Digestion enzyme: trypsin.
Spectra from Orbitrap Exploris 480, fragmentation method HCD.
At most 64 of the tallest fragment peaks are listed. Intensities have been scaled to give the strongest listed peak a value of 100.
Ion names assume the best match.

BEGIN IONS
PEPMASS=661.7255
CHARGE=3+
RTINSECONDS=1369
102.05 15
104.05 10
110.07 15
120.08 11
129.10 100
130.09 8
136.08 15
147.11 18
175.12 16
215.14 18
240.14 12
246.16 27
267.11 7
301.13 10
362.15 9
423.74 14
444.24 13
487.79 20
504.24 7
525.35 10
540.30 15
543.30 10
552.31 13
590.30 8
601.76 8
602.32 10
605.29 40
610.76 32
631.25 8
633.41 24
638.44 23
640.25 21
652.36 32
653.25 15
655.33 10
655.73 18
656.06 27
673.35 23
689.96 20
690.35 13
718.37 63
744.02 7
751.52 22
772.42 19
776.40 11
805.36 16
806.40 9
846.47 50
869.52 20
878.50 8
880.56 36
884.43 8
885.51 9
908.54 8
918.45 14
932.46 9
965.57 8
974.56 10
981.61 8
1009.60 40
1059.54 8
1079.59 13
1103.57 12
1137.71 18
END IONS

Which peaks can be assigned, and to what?
imm E (102.05), y1 (175.12), internal-LT (215.14), y2 (246.16), y7^2+ (423.74), y8^2+ (487.79), y4 (504.24), b5 (525.35), y9-H2O^2+ (543.30), y9^2+ (552.31), y5 (605.29), b11^2+ (633.41), b6 (638.44), precursor-H2O^3+ (655.73), precursor-NH3^3+ (656.06), y6 (718.37), b7 (751.52), y7 (846.47), b15^2+ (869.52), y15^2+ (878.50), b8 (880.56), y8 (974.56), a9 (981.61), b9 (1009.60), b10 (1137.71)

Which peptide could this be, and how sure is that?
{"ARVVVLLEEKKLTEEAR": "near certain, 99%"}

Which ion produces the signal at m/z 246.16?
Peak m/z 246.16 -> y2: the last 2 residues (AR), charge 1+.